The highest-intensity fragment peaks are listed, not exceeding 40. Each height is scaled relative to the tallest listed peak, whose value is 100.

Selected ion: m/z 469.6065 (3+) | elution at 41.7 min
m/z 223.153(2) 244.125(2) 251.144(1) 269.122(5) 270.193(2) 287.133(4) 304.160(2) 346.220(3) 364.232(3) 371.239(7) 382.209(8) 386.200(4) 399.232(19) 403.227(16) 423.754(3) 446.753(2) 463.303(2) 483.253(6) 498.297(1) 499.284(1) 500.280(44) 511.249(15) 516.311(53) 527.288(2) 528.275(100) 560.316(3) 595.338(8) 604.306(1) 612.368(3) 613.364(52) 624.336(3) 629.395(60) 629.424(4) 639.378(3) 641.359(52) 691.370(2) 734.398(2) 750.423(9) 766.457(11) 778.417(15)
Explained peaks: y2 +ER 304.160, y3 +V 403.227, y4 +L 516.311, y5 +L 629.395, y6 +H 766.457, b2 +RI 270.193, b3 +E 399.232, b4 +E 528.275, b5 +I 641.359, b6 +H 778.417, y2-NH3 287.133, y3-NH3 386.200, y4-H2O 498.297, y4-NH3 499.284, y5-NH3 612.368, b3-NH3 382.209, b4-NH3 511.249, b5-NH3 624.336, a3 371.239, a4 500.280, a5 613.364, a6 750.423, int. IHL 364.232, int. HLLV 463.303
Candidate sequences:
#1 RIEEIHLLVER [99%]
PTMs: none
Elemental formula: C62H107N19O18
Precursor error: -4.6 ppm
Share of listed intensity explained: 91%
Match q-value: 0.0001
Neutral mass: 1405.798 Da
Order not fixed by the main ion series: R1-I2, E10-R11

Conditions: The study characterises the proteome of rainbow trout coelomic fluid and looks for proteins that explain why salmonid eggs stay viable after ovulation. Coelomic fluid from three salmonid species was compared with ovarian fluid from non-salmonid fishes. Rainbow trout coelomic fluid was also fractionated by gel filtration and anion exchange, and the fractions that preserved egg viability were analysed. The peptides result from digestion with trypsin. Instrument = timsTOF Pro.